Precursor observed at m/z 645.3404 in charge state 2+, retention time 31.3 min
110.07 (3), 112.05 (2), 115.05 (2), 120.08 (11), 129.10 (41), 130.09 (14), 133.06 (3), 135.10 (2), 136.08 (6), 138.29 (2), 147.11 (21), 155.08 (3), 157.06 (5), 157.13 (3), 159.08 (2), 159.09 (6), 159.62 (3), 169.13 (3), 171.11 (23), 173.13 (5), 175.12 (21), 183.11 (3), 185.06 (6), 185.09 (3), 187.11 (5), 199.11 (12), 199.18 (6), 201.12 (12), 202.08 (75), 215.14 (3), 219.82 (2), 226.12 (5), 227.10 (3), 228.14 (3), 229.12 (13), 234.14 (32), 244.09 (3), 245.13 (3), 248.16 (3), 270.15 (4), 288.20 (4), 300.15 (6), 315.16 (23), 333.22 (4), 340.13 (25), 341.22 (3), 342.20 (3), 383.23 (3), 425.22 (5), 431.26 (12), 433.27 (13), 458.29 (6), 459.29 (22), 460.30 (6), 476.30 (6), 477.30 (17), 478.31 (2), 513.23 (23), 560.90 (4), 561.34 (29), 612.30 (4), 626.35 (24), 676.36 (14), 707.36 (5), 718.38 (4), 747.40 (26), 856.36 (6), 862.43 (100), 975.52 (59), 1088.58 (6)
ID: SNLIDADSVTVR (99%)
Calculated monoisotopic mass: 1288.6623 Da
Mass error: +3.1 ppm
Intensity explained: 49%
Cleavages seen: 7 of 11
Residues whose order the peaks leave open: S1-N2, S8-V11
Identified fragments: 175.12 y1, 561.34 y5, 676.36 y6, 747.40 y7, 862.43 y8, 975.52 y9, 1088.58 y10, 202.08 b2, 315.16 b3, 185.06 b2-NH3, 173.13 internal-VT-CO, 183.11 internal-VT-H2O, 187.11 internal-SV, 201.12 internal-VT, 228.14 internal-NL, 229.12 internal-ID, 300.15 internal-IDA, 341.22 internal-NLI, 342.20 internal-LID

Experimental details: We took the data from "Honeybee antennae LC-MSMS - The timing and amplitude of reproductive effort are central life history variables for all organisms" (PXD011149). The sample material stems from Apis mellifera. Protease used: trypsin. The spectra were recorded on Q Exactive.